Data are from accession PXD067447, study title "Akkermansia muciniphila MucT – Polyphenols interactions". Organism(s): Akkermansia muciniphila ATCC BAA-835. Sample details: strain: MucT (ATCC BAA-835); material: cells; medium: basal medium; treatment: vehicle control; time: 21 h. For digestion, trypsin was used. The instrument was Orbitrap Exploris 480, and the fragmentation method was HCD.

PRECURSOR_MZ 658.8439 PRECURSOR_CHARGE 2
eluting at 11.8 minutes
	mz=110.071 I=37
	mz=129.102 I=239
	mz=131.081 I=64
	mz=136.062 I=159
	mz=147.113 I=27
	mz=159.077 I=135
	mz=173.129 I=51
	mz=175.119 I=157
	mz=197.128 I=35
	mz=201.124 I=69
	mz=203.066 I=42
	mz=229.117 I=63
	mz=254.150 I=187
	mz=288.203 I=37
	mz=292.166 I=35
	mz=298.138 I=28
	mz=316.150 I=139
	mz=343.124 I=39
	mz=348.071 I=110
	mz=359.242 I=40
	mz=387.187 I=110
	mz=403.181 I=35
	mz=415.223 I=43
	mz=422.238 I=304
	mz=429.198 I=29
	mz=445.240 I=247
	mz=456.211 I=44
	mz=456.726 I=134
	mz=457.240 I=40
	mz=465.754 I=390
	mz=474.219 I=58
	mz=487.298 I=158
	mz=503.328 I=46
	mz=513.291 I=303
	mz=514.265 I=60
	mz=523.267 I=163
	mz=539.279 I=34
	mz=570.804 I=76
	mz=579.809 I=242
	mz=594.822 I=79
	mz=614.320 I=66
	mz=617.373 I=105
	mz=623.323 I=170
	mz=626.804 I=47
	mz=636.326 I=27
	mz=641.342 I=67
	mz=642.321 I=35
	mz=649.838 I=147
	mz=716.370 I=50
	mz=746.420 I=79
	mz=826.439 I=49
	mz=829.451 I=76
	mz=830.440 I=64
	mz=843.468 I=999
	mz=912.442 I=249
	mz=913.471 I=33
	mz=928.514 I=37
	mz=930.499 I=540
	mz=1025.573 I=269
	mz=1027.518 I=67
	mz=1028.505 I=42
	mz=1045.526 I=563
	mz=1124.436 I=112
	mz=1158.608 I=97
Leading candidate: ASLDSPENSKLR (confidence 99%)
Calculated mass: 1315.6732 Da
Explained intensity: 66%
Bond coverage: 10 of 11
Protein match: non-specific serine/threonine protein kinase (Amuc_1421, B2UKX1)
Species: Akkermansia muciniphila
Fragment ions:
131.081,a2
159.077,b2
173.129,int SL-CO
175.119,y1
201.124,int SL
203.066,int DS
229.117,int LD
254.150,b3-H2O
288.203,y2
298.138,int SLD-H2O
316.150,int SLD
387.187,b4
403.181,int SLDS
422.238,y7(2+)
456.211,b5-H2O
457.240,y8-NH3(2+)
465.754,y8(2+)
474.219,b5
503.328,y4
514.265,y9-H2O(2+)
523.267,y9(2+)
570.804,y10-H2O(2+)
579.809,y10(2+)
614.320,y11-H2O(2+)
617.373,y5
623.323,y11(2+)
649.838,prec-H2O(2+)
746.420,y6
826.439,y7-NH3
843.468,y7
913.471,y8-NH3
930.499,y8
1027.518,y9-H2O
1028.505,y9-NH3
1045.526,y9
1158.608,y10